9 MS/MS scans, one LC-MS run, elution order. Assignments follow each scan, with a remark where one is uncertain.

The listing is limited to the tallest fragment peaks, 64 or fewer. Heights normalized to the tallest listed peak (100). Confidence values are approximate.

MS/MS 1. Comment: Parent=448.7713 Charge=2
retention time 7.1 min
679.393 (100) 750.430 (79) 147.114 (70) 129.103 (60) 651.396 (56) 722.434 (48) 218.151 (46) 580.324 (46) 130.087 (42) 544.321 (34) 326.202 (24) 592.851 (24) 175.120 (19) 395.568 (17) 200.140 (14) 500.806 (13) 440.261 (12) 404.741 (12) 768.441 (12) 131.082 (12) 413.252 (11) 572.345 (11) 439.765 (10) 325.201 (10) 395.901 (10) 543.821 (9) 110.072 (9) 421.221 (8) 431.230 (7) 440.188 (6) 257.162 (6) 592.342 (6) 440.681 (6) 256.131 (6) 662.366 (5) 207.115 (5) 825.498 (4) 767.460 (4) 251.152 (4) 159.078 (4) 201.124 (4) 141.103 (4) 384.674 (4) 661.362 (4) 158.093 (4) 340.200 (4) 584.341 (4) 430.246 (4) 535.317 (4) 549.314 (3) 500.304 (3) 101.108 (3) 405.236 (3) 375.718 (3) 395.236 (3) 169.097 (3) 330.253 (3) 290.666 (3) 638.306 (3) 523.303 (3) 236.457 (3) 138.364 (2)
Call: APRPTGVAK
Conf.: confident
Modifications: none; Molecular formula: C39H69N13O11
Fragment assignments:
679.393 (100)(b7) 750.430 (79)(b8) 147.114 (70)(y1) 129.103 (60)(y1-H2O) 651.396 (56)(a7) 722.434 (48)(a8) 218.151 (46)(y2) 580.324 (46)(b6) 130.087 (42)(y1-NH3) 544.321 (34)(none) 326.202 (24)(none) 592.851 (24)(none) 175.120 (19)(none) 395.568 (17)(none) 200.140 (14)(y2-H2O) 500.806 (13)(none) 440.261 (12)(p-NH3 2+) 404.741 (12)(y8-NH3 2+) 768.441 (12)(none) 131.082 (12)(internal TG-CO) 413.252 (11)(y8 2+) 572.345 (11)(y6) 439.765 (10)(p-H2O 2+) 325.201 (10)(b3) 395.901 (10)(none) 543.821 (9)(none) 110.072 (9)(none) 421.221 (8)(none) 431.230 (7)(none) 440.188 (6)(none) 257.162 (6)(none) 592.342 (6)(none) 440.681 (6)(none) 256.131 (6)(internal PTG) 662.366 (5)(b7-NH3) 207.115 (5)(none) 825.498 (4)(y8) 767.460 (4)(none) 251.152 (4)(none) 159.078 (4)(internal TG) 201.124 (4)(y2-NH3) 141.103 (4)(a2) 384.674 (4)(none) 661.362 (4)(none) 158.093 (4)(none) 340.200 (4)(b7 2+) 584.341 (4)(none) 430.246 (4)(none) 535.317 (4)(none) 549.314 (3)(none) 500.304 (3)(none) 101.108 (3)(imm. K) 405.236 (3)(none) 375.718 (3)(b8 2+) 395.236 (3)(none) 169.097 (3)(b2) 330.253 (3)(none) 290.666 (3)(b6 2+) 638.306 (3)(none) 523.303 (3)(b5) 236.457 (3)(none) 138.364 (2)(none)

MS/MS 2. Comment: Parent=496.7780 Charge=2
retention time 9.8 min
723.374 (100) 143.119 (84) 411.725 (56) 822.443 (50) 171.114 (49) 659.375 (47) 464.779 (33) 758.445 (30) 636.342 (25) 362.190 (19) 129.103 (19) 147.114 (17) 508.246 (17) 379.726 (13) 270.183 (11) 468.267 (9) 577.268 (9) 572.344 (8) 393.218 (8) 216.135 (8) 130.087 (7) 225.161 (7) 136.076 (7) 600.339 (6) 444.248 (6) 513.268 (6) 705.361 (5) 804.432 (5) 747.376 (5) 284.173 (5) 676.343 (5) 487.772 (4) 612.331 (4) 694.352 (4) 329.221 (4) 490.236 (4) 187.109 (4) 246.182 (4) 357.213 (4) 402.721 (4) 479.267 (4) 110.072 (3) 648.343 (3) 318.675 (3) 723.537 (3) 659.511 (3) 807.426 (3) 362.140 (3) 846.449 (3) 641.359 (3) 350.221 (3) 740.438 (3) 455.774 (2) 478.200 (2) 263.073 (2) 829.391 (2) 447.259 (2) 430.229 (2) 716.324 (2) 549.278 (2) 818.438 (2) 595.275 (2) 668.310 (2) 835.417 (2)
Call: GLVSKDM(ox)VK
Conf.: confident
Modifications: oxidation on M7; Molecular formula: C42H77N11O14S
Fragment assignments:
723.374 (100)(y6) 143.119 (84)(a2) 411.725 (56)(y7 2+) 822.443 (50)(y7) 171.114 (49)(b2) 659.375 (47)(y6-CH4SO) 464.779 (33)(p-CH4SO 2+) 758.445 (30)(y7-CH4SO) 636.342 (25)(y5) 362.190 (19)(y6 2+) 129.103 (19)(y1-H2O) 147.114 (17)(y1) 508.246 (17)(y4) 379.726 (13)(y7-CH4SO 2+) 270.183 (11)(b3) 468.267 (9)(y8 2+) 577.268 (9)(none) 572.344 (8)(a6) 393.218 (8)(y3) 216.135 (8)(internal SK) 130.087 (7)(y1-NH3) 225.161 (7)(none) 136.076 (7)(none) 600.339 (6)(b6) 444.248 (6)(y4-CH4SO) 513.268 (6)(none) 705.361 (5)(y6-H2O) 804.432 (5)(y7-H2O) 747.376 (5)(b7) 284.173 (5)(none) 676.343 (5)(none) 487.772 (4)(p-H2O 2+) 612.331 (4)(none) 694.352 (4)(none) 329.221 (4)(a4) 490.236 (4)(y4-H2O) 187.109 (4)(internal VS) 246.182 (4)(y2) 357.213 (4)(b4) 402.721 (4)(y7-H2O 2+) 479.267 (4)(none) 110.072 (3)(none) 648.343 (3)(none) 318.675 (3)(y5 2+) 723.537 (3)(none) 659.511 (3)(none) 807.426 (3)(none) 362.140 (3)(internal DM(ox)V) 846.449 (3)(b8) 641.359 (3)(none) 350.221 (3)(none) 740.438 (3)(none) 455.774 (2)(none) 478.200 (2)(internal SKDM(ox)) 263.073 (2)(internal DM(ox)) 829.391 (2)(none) 447.259 (2)(none) 430.229 (2)(internal VSKD) 716.324 (2)(none) 549.278 (2)(none) 818.438 (2)(none) 595.275 (2)(none) 668.310 (2)(none) 835.417 (2)(none)

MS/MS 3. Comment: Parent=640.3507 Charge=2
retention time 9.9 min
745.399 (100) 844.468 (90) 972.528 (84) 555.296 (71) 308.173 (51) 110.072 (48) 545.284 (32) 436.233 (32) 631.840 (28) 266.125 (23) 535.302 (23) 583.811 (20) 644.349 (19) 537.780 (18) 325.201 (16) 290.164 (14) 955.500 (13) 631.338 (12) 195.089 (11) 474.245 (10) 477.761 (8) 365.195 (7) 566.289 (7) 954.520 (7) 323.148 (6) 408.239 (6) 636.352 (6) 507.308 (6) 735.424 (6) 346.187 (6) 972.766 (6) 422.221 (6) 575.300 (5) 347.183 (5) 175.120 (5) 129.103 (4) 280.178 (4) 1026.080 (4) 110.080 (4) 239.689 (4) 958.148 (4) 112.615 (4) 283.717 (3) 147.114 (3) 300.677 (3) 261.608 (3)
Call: LGHQVTVAQNGR
Conf.: confident
Modifications: none; Molecular formula: C53H90N20O17
Fragment assignments:
745.399 (100)(y7) 844.468 (90)(y8) 972.528 (84)(y9) 555.296 (71)(y10 2+) 308.173 (51)(b3) 110.072 (48)(imm. H) 545.284 (32)(y5) 436.233 (32)(b4) 631.840 (28)(p-NH3 2+) 266.125 (23)(internal HQ) 535.302 (23)(b5) 583.811 (20)(y11 2+) 644.349 (19)(y6) 537.780 (18)(none) 325.201 (16)(none) 290.164 (14)(b3-H2O) 955.500 (13)(y9-NH3) 631.338 (12)(p-H2O 2+) 195.089 (11)(internal GH) 474.245 (10)(y4) 477.761 (8)(y9-H2O 2+) 365.195 (7)(internal HQV) 566.289 (7)(none) 954.520 (7)(y9-H2O) 323.148 (6)(internal GHQ) 408.239 (6)(a4) 636.352 (6)(b6) 507.308 (6)(a5) 735.424 (6)(b7) 346.187 (6)(y3) 972.766 (6)(none) 422.221 (6)(none) 575.300 (5)(y11-NH3 2+) 347.183 (5)(none) 175.120 (5)(y1) 129.103 (4)(none) 280.178 (4)(a3) 1026.080 (4)(none) 110.080 (4)(none) 239.689 (4)(none) 958.148 (4)(none) 112.615 (4)(none) 283.717 (3)(none) 147.114 (3)(none) 300.677 (3)(none) 261.608 (3)(none)

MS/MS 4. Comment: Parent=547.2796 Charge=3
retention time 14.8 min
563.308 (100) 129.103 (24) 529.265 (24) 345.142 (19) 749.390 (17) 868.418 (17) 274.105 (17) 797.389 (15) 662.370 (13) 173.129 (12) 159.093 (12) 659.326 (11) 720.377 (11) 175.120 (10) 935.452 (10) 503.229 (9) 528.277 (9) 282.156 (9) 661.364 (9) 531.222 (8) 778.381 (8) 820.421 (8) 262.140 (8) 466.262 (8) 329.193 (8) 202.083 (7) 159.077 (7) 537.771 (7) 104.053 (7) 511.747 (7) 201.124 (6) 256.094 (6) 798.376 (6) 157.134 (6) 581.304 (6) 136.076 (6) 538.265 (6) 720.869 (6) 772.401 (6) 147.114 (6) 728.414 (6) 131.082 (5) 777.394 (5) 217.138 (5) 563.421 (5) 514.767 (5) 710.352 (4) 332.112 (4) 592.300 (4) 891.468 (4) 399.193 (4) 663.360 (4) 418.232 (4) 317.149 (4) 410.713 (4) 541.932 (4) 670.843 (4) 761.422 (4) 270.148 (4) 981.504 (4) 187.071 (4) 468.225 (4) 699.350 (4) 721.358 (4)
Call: KAEQAMLASEDKYR
Conf.: confident
Modifications: none; Molecular formula: C69H114N20O24S
Fragment assignments:
563.308 (100)(none) 129.103 (24)(none) 529.265 (24)(none) 345.142 (19)(none) 749.390 (17)(none) 868.418 (17)(y7) 274.105 (17)(none) 797.389 (15)(y6) 662.370 (13)(none) 173.129 (12)(none) 159.093 (12)(none) 659.326 (11)(b6) 720.377 (11)(none) 175.120 (10)(y1) 935.452 (10)(none) 503.229 (9)(none) 528.277 (9)(b5) 282.156 (9)(none) 661.364 (9)(none) 531.222 (8)(none) 778.381 (8)(none) 820.421 (8)(none) 262.140 (8)(none) 466.262 (8)(none) 329.193 (8)(none) 202.083 (7)(none) 159.077 (7)(none) 537.771 (7)(none) 104.053 (7)(imm. M) 511.747 (7)(none) 201.124 (6)(none) 256.094 (6)(none) 798.376 (6)(none) 157.134 (6)(none) 581.304 (6)(y4) 136.076 (6)(imm. Y) 538.265 (6)(none) 720.869 (6)(none) 772.401 (6)(b7) 147.114 (6)(none) 728.414 (6)(none) 131.082 (5)(none) 777.394 (5)(none) 217.138 (5)(none) 563.421 (5)(none) 514.767 (5)(none) 710.352 (4)(y5) 332.112 (4)(none) 592.300 (4)(y10 2+) 891.468 (4)(none) 399.193 (4)(y6 2+) 663.360 (4)(none) 418.232 (4)(none) 317.149 (4)(none) 410.713 (4)(none) 541.932 (4)(none) 670.843 (4)(none) 761.422 (4)(none) 270.148 (4)(none) 981.504 (4)(y8) 187.071 (4)(none) 468.225 (4)(none) 699.350 (4)(none) 721.358 (4)(none)
Further peaks fit a co-eluting peptide: ASDAWPHGPR [z=2] - 159.08 [b2], 274.11 [b3], 329.19 [y3], 345.14 [b4], 531.22 [b5], 563.31 [y5], 749.39 [y6], 820.42 [y7], 935.45 [y8]

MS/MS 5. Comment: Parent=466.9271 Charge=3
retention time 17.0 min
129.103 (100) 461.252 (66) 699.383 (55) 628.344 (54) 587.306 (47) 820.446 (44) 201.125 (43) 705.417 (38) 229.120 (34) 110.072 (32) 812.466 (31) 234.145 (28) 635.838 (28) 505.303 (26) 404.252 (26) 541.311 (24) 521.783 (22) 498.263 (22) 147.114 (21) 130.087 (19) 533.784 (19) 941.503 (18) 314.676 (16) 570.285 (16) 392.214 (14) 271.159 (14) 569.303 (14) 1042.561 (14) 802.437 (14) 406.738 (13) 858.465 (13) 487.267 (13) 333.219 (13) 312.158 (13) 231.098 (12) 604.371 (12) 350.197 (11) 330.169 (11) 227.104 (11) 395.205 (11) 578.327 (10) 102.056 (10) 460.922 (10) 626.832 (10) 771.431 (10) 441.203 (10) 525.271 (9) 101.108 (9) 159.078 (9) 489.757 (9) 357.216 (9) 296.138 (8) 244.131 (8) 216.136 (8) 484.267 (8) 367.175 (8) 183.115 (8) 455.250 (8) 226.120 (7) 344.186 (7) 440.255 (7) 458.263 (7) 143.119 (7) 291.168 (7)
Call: KDLTELASHAVSK
Conf.: confident
Modifications: none; Molecular formula: C60H103N17O21
Fragment assignments:
129.103 (100)(y1-H2O) 461.252 (66)(p-NH3 3+) 699.383 (55)(y7) 628.344 (54)(y6) 587.306 (47)(b5) 820.446 (44)(none) 201.125 (43)(none) 705.417 (38)(none) 229.120 (34)(none) 110.072 (32)(imm. H) 812.466 (31)(y8) 234.145 (28)(y2) 635.838 (28)(y12 2+) 505.303 (26)(none) 404.252 (26)(y4) 541.311 (24)(y5) 521.783 (22)(y10 2+) 498.263 (22)(b9 2+) 147.114 (21)(y1) 130.087 (19)(y1-NH3) 533.784 (19)(b10 2+) 941.503 (18)(y9) 314.676 (16)(y6 2+) 570.285 (16)(b5-NH3) 392.214 (14)(none) 271.159 (14)(y5 2+) 569.303 (14)(b5-H2O) 1042.561 (14)(y10) 802.437 (14)(none) 406.738 (13)(y8 2+) 858.465 (13)(b8) 487.267 (13)(none) 333.219 (13)(y3) 312.158 (13)(none) 231.098 (12)(internal TE) 604.371 (12)(none) 350.197 (11)(y7 2+) 330.169 (11)(none) 227.104 (11)(b2-NH3) 395.205 (11)(internal SHAV) 578.327 (10)(y11 2+) 102.056 (10)(imm. E) 460.922 (10)(p-H2O 3+) 626.832 (10)(b12 2+) 771.431 (10)(b7) 441.203 (10)(none) 525.271 (9)(b10-NH3 2+) 101.108 (9)(a1) 159.078 (9)(internal AS) 489.757 (9)(b9-NH3 2+) 357.216 (9)(b3) 296.138 (8)(internal ASH) 244.131 (8)(b2) 216.136 (8)(a2) 484.267 (8)(none) 367.175 (8)(internal ASHA) 183.115 (8)(none) 455.250 (8)(none) 226.120 (7)(b2-H2O) 344.186 (7)(internal LTE) 440.255 (7)(b4-H2O) 458.263 (7)(b4) 143.119 (7)(none) 291.168 (7)(none)
Further peaks fit a co-eluting peptide: IDTVLTSGK [z=2] - 229.12 [b2], 291.17 [y3], 330.17 [b3], 392.21 [y4], 505.30 [y5], 604.37 [y6], 705.42 [y7], 820.45 [y8]

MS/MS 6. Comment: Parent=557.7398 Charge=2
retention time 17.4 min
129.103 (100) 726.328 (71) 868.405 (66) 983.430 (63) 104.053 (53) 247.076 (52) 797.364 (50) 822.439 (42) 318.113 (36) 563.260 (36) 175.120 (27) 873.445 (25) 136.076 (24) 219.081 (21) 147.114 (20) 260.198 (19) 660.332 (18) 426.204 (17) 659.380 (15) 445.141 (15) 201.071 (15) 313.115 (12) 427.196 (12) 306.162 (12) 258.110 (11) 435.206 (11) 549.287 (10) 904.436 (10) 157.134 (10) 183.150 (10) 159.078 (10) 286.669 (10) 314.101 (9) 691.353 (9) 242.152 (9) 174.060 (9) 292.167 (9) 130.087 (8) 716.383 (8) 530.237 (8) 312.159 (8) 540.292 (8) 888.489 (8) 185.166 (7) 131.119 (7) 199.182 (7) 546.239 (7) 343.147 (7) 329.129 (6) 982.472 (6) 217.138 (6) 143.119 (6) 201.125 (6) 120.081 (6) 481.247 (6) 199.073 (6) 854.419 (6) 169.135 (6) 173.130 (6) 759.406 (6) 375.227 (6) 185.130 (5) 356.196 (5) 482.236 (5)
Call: MDAAYQEMR
Conf.: confident
Modifications: none; Molecular formula: C45H71N13O16S2
Fragment assignments:
129.103 (100)(none) 726.328 (71)(y5) 868.405 (66)(y7) 983.430 (63)(y8) 104.053 (53)(imm. M) 247.076 (52)(b2) 797.364 (50)(y6) 822.439 (42)(none) 318.113 (36)(b3) 563.260 (36)(y4) 175.120 (27)(y1) 873.445 (25)(none) 136.076 (24)(imm. Y) 219.081 (21)(a2) 147.114 (20)(none) 260.198 (19)(none) 660.332 (18)(none) 426.204 (17)(none) 659.380 (15)(none) 445.141 (15)(none) 201.071 (15)(none) 313.115 (12)(none) 427.196 (12)(none) 306.162 (12)(y2) 258.110 (11)(internal QE) 435.206 (11)(y3) 549.287 (10)(none) 904.436 (10)(none) 157.134 (10)(none) 183.150 (10)(none) 159.078 (10)(none) 286.669 (10)(none) 314.101 (9)(none) 691.353 (9)(none) 242.152 (9)(none) 174.060 (9)(none) 292.167 (9)(none) 130.087 (8)(none) 716.383 (8)(none) 530.237 (8)(none) 312.159 (8)(none) 540.292 (8)(none) 888.489 (8)(none) 185.166 (7)(none) 131.119 (7)(none) 199.182 (7)(none) 546.239 (7)(y4-NH3) 343.147 (7)(none) 329.129 (6)(none) 982.472 (6)(none) 217.138 (6)(none) 143.119 (6)(none) 201.125 (6)(none) 120.081 (6)(none) 481.247 (6)(none) 199.073 (6)(none) 854.419 (6)(none) 169.135 (6)(none) 173.130 (6)(none) 759.406 (6)(none) 375.227 (6)(none) 185.130 (5)(none) 356.196 (5)(none) 482.236 (5)(none)
Further peaks fit a co-eluting peptide: LQNVGADIER [z=2] - 242.15 [b2], 356.20 [b3], 660.33 [y6], 759.41 [y7], 873.45 [y8]

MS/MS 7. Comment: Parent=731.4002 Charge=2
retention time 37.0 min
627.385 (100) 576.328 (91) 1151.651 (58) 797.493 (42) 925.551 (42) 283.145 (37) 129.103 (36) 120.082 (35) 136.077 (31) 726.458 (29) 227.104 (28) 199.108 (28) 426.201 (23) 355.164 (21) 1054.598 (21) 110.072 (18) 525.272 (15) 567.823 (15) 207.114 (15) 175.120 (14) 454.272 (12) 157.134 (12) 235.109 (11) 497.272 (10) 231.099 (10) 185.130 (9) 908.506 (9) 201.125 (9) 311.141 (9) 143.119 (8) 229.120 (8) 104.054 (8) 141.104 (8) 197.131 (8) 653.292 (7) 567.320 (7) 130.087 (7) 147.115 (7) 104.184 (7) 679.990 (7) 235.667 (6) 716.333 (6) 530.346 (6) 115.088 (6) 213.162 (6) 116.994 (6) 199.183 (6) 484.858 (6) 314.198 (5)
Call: FYPEQAVPELLR
Conf.: fairly confident
Modifications: none; Molecular formula: C69H104N16O19
Fragment assignments:
627.385 (100)(y5) 576.328 (91)(y10 2+) 1151.651 (58)(y10) 797.493 (42)(y7) 925.551 (42)(y8) 283.145 (37)(a2) 129.103 (36)(none) 120.082 (35)(imm. F) 136.077 (31)(imm. Y) 726.458 (29)(y6) 227.104 (28)(internal PE) 199.108 (28)(internal PE-CO) 426.201 (23)(internal PEQA) 355.164 (21)(internal PEQ) 1054.598 (21)(y9) 110.072 (18)(none) 525.272 (15)(internal PEQAV) 567.823 (15)(none) 207.114 (15)(none) 175.120 (14)(y1) 454.272 (12)(y8-H2O 2+) 157.134 (12)(none) 235.109 (11)(none) 497.272 (10)(none) 231.099 (10)(none) 185.130 (9)(none) 908.506 (9)(none) 201.125 (9)(none) 311.141 (9)(b2) 143.119 (8)(none) 229.120 (8)(none) 104.054 (8)(none) 141.104 (8)(none) 197.131 (8)(internal VP) 653.292 (7)(none) 567.320 (7)(y10-H2O 2+) 130.087 (7)(none) 147.115 (7)(none) 104.184 (7)(none) 679.990 (7)(none) 235.667 (6)(none) 716.333 (6)(none) 530.346 (6)(none) 115.088 (6)(none) 213.162 (6)(none) 116.994 (6)(none) 199.183 (6)(none) 484.858 (6)(none) 314.198 (5)(none)

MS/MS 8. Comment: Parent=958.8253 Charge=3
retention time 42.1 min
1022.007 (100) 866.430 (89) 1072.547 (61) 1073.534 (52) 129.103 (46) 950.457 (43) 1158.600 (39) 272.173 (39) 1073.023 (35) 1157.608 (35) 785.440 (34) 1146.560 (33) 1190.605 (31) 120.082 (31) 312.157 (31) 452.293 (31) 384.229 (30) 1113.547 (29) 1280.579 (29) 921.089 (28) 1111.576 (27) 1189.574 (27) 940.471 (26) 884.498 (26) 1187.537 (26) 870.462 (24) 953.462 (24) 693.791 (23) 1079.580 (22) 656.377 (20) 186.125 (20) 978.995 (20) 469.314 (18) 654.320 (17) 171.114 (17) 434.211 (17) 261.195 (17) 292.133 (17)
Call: LGVNLSFTPVDPANYESWVEAQGKPR
Conf.: fairly confident
Modifications: none; Molecular formula: C130H196N34O40
Fragment assignments:
1022.007 (100)(y18 2+) 866.430 (89)(y15 2+) 1072.547 (61)(y19 2+) 1073.534 (52)(none) 129.103 (46)(none) 950.457 (43)(none) 1158.600 (39)(none) 272.173 (39)(y2) 1073.023 (35)(none) 1157.608 (35)(y10) 785.440 (34)(y7) 1146.560 (33)(none) 1190.605 (31)(none) 120.082 (31)(imm. F) 312.157 (31)(internal PVD) 452.293 (31)(none) 384.229 (30)(b4) 1113.547 (29)(none) 1280.579 (29)(none) 921.089 (28)(none) 1111.576 (27)(none) 1189.574 (27)(y21 2+) 940.471 (26)(none) 884.498 (26)(y8) 1187.537 (26)(none) 870.462 (24)(none) 953.462 (24)(none) 693.791 (23)(none) 1079.580 (22)(none) 656.377 (20)(y6) 186.125 (20)(none) 978.995 (20)(none) 469.314 (18)(none) 654.320 (17)(none) 171.114 (17)(b2) 434.211 (17)(none) 261.195 (17)(none) 292.133 (17)(none)

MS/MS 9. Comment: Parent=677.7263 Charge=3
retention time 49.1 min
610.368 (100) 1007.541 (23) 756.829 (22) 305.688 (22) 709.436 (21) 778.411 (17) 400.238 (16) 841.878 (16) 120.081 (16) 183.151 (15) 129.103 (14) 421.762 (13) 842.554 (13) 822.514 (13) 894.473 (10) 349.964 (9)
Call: TTPPDQLLTEILVPIGPAR
Conf.: tentative
Fragment assignments:
610.368 (100)(y6) 1007.541 (23)(none) 756.829 (22)(none) 305.688 (22)(y6 2+) 709.436 (21)(y7) 778.411 (17)(none) 400.238 (16)(none) 841.878 (16)(none) 120.081 (16)(none) 183.151 (15)(none) 129.103 (14)(none) 421.762 (13)(none) 842.554 (13)(none) 822.514 (13)(y8) 894.473 (10)(none) 349.964 (9)(none)

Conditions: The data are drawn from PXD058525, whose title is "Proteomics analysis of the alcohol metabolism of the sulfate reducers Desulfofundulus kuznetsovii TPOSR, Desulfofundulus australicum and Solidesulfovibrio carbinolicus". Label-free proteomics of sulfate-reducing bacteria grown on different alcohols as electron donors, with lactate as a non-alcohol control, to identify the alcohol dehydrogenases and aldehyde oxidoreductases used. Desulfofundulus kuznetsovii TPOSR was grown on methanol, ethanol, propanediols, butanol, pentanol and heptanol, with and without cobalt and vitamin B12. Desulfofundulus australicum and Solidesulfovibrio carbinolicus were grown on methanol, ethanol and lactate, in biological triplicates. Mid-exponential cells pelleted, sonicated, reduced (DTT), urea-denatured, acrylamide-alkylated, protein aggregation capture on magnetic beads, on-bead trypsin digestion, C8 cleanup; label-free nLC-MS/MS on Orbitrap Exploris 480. Recorded for this sample: material: cells; genotype: wild type; treatment: electron donor: methanol; dose: 20 mM; medium: sulfate basal medium with cobalt and vitamin B12; time: mid-exponential phase. Proteolysis: trypsin. The mass spectrometer used was Orbitrap Exploris 480, with HCD as the fragmentation method.